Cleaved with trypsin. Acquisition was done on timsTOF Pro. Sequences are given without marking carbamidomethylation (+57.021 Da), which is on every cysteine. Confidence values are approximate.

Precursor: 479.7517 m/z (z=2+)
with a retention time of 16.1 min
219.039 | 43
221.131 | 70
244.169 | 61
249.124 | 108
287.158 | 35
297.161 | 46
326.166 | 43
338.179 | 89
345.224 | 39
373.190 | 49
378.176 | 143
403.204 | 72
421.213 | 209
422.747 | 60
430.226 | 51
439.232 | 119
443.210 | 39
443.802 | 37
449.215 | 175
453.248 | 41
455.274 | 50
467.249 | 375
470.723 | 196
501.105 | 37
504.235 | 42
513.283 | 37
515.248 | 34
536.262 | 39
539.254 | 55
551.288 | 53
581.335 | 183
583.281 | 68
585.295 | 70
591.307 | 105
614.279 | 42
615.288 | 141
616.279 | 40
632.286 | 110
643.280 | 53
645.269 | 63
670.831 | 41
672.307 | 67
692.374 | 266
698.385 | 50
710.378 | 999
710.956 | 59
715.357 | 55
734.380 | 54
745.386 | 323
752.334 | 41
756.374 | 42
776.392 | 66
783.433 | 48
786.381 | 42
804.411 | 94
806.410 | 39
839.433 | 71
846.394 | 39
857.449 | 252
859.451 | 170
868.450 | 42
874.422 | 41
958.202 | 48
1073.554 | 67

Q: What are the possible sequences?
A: TFELSHPK (95%)

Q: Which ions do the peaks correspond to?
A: 221.131 (a2) | 244.169 (y2) | 249.124 (b2) | 338.179 (internal LSH) | 581.335 (y5) | 692.374 (y6-H2O) | 710.378 (y6) | 839.433 (y7-H2O) | 857.449 (y7)